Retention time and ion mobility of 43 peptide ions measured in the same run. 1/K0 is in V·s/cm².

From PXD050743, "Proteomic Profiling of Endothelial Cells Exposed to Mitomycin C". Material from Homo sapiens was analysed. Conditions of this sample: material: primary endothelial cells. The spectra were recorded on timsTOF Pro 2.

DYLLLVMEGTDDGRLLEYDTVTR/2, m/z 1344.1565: 60.0 min, 1/K0 1.456
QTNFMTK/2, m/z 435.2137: 11.2 min, 1/K0 0.798
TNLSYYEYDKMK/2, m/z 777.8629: 20.8 min, 1/K0 1.092
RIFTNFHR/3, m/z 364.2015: 14.1 min, 1/K0 0.703
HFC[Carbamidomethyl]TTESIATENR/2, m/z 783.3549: 13.0 min, 1/K0 1.032
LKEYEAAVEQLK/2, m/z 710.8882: 22.0 min, 1/K0 1.017
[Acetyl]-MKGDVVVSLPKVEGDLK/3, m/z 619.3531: 34.2 min, 1/K0 0.945
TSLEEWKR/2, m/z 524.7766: 13.7 min, 1/K0 0.857
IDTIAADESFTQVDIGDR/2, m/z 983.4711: 40.6 min, 1/K0 1.164
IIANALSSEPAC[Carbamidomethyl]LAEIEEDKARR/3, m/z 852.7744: 37.6 min, 1/K0 1.014
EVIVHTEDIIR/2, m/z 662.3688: 26.2 min, 1/K0 1.001
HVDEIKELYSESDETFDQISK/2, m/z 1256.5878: 40.8 min, 1/K0 1.317
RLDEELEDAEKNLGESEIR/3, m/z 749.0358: 37.0 min, 1/K0 0.959
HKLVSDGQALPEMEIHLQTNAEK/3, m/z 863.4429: 31.7 min, 1/K0 1.075
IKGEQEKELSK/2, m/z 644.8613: 6.2 min, 1/K0 0.946
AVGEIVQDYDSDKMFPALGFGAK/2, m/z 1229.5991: 53.2 min, 1/K0 1.380
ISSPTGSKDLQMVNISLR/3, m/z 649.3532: 38.0 min, 1/K0 0.865
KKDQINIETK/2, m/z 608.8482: 8.0 min, 1/K0 0.929
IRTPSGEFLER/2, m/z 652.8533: 21.3 min, 1/K0 0.962
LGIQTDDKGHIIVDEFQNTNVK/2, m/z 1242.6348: 35.9 min, 1/K0 1.319
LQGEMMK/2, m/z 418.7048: 10.6 min, 1/K0 0.763
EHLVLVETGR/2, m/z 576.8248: 19.4 min, 1/K0 0.898
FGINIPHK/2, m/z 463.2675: 23.9 min, 1/K0 0.820
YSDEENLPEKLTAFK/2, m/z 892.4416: 34.1 min, 1/K0 1.112
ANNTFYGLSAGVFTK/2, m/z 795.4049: 46.0 min, 1/K0 1.064
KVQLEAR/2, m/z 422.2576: 7.7 min, 1/K0 0.788
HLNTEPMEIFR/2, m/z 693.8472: 32.9 min, 1/K0 0.997
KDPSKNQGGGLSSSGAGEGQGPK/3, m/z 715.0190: 6.8 min, 1/K0 0.920
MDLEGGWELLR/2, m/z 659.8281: 52.8 min, 1/K0 0.955
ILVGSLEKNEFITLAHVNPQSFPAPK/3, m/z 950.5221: 52.8 min, 1/K0 1.198
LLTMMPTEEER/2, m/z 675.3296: 30.9 min, 1/K0 0.969
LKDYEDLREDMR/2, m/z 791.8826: 18.2 min, 1/K0 1.068
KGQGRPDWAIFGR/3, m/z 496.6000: 27.5 min, 1/K0 0.793
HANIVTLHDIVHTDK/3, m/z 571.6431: 22.6 min, 1/K0 0.918
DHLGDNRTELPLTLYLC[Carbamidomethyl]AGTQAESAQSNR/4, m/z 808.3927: 49.6 min, 1/K0 1.024
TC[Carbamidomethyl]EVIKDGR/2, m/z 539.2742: 7.7 min, 1/K0 0.877
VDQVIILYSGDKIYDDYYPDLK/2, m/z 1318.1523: 52.4 min, 1/K0 1.470
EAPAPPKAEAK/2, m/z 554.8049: 7.2 min, 1/K0 0.924
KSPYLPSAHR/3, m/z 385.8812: 9.1 min, 1/K0 0.710
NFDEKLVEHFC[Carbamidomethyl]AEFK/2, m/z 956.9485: 42.7 min, 1/K0 1.195
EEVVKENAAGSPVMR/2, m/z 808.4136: 14.2 min, 1/K0 1.037
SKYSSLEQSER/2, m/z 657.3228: 8.1 min, 1/K0 0.965
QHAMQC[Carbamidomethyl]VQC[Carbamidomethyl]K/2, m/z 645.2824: 6.6 min, 1/K0 0.941